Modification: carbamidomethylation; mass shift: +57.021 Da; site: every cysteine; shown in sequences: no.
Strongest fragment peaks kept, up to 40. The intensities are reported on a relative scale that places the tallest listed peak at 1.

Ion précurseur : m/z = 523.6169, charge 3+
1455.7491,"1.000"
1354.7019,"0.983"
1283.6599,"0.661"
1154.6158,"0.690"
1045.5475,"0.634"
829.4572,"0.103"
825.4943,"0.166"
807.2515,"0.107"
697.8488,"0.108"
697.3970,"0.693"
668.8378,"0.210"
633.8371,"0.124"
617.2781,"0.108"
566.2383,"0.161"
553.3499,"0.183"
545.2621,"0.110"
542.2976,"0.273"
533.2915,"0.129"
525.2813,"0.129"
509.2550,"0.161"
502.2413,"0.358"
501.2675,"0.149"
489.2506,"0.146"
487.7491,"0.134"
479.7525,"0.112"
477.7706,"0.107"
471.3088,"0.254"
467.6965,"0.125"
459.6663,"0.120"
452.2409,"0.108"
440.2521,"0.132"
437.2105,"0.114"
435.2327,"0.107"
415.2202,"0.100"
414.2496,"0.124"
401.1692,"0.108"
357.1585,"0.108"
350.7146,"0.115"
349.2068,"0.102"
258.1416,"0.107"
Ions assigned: 1455.7491 is y13, 1354.7019 is y12, 697.3970 is y6, 1154.6158 is y10, 1283.6599 is y11, 542.2976 is y9²⁺, 471.3088 is y4, 668.8378 is y12-H2O²⁺, 825.4943 is y7, 533.2915 is y9-H2O²⁺, 401.1692 is int AEAE, 452.2409 is y12³⁺, 697.8488 is b13²⁺, 477.7706 is y8²⁺, 349.2068 is y6²⁺, 415.2202 is b4
Plausible peptides:
* ITAEAEEKPEKPAR (confidence 99%)
Modifications: none
Precursor error: +5.3 ppm
Protein match: Ribonuclease E (rne, Q57DJ7)
Location: 814-827
Taxon: Brucella abortus
Precursor neutral mass: 1567.829 Da

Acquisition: The biological material was derived from Brucella abortus. The protease used was trypsin. Instrument: timsTOF Pro.